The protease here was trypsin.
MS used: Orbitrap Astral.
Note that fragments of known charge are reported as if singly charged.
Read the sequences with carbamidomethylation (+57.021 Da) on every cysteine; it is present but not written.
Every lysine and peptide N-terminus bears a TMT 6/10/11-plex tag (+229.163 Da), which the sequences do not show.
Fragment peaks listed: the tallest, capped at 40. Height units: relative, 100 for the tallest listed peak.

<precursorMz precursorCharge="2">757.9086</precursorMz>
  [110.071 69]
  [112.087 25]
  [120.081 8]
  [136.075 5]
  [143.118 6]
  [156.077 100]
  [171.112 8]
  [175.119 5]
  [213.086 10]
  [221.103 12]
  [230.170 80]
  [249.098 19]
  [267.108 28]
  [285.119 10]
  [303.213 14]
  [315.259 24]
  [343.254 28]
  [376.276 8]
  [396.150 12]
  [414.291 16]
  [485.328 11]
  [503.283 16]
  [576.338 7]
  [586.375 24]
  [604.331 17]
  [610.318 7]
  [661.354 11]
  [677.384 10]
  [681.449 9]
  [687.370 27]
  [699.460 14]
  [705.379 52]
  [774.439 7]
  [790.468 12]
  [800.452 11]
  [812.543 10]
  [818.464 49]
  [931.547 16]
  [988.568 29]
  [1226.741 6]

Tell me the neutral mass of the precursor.
First m/z − 1.00728, then × 2: 1513.803 Da.

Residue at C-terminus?
H, that is, histidine.

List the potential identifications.
ICTTLIGLEEH
Est. probability: 0.99

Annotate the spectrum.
{"110.071": "imm H", "143.118": "internal-IG-CO", "156.077": "y1", "171.112": "internal-IG", "230.170": "intact tag", "267.108": "y2-H2O", "285.119": "y2", "315.259": "a1", "343.254": "b1", "396.150": "y3-H2O", "503.283": "b2", "576.338": "a3", "604.331": "b3", "677.384": "a4", "687.370": "b4-H2O", "705.379": "b4", "790.468": "a5", "800.452": "b5-H2O", "818.464": "b5", "931.547": "b6", "988.568": "b7"}